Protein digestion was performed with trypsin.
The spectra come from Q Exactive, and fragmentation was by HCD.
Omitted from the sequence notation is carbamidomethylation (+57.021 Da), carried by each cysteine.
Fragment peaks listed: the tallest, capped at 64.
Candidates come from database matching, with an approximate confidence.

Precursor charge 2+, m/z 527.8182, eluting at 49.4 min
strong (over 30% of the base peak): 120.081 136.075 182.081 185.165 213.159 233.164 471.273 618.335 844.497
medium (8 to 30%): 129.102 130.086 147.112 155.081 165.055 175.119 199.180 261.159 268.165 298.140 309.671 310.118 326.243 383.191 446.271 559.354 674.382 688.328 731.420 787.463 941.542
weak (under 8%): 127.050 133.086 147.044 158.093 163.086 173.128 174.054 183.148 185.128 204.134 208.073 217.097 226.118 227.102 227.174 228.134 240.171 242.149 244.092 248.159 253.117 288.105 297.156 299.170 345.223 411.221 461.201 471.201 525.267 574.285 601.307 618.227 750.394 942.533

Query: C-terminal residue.
The residue is arginine (R).

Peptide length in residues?
Length: 10 residues.

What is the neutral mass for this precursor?
(m/z − 1.00728) × 2 = 1053.622 Da.

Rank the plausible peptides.
IPGIDLTLGR - near certain, 99%

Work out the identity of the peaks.
y8 = 844.497 | y9 2+ = 471.273 | y6 = 674.382 | y5 = 559.354 | y9 = 941.542 | y1 = 175.119 | b3 = 268.165 | y7 = 787.463 | y4 = 446.271 | internal PGID = 383.191 | a2 = 183.148 | a3 = 240.171 | y1-NH3 = 158.093 | y3 = 345.223

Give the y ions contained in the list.
y1, y3, y4, y5, y6, y7, y8 and y9.